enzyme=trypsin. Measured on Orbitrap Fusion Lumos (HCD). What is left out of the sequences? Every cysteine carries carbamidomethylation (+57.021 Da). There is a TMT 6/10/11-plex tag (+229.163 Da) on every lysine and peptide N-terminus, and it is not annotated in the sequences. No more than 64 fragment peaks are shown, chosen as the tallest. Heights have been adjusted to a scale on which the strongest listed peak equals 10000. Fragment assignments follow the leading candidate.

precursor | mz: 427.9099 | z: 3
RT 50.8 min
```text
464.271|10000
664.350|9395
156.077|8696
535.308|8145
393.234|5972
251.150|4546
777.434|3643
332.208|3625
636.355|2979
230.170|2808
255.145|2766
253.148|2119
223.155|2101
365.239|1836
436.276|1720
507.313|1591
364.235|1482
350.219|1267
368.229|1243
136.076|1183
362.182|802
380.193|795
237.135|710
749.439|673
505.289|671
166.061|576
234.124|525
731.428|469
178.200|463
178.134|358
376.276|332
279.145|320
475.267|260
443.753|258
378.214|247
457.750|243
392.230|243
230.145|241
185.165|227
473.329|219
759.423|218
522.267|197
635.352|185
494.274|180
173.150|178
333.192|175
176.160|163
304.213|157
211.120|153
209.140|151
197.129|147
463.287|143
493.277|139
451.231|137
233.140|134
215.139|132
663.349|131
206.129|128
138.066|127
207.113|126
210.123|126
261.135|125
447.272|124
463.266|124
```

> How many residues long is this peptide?
It has 9 residues.

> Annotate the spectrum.
y1 at 156.08, y2 at 255.15, y3 at 368.23, y4 at 505.29, y4++ at 253.15, b1 at 393.23, b2 at 464.27, b3 at 535.31, b4 at 664.35, b5 at 777.43, b6++ at 457.75, y1-H2O at 138.07, y2-H2O at 237.14, y3-H2O at 350.22, b5-H2O at 759.42, a1 at 365.24, a2 at 436.28, a3 at 507.31, a4 at 636.36, a5 at 749.44, internal LH-CO at 223.16, internal LH at 251.15, internal ELH-H2O at 362.18, internal LHL at 364.24, internal ELH at 380.19, internal AELH at 451.23, internal ELHL at 493.28, Imm-Y at 136.08, intact tag at 230.17

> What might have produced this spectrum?
#1 YAAELHLVH | 99%

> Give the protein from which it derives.
Carbonic anhydrase 2 (Ca2, P00920), residues 114 to 122; the same sequence is also encoded elsewhere (other genes: 2).

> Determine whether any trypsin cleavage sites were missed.
No, none.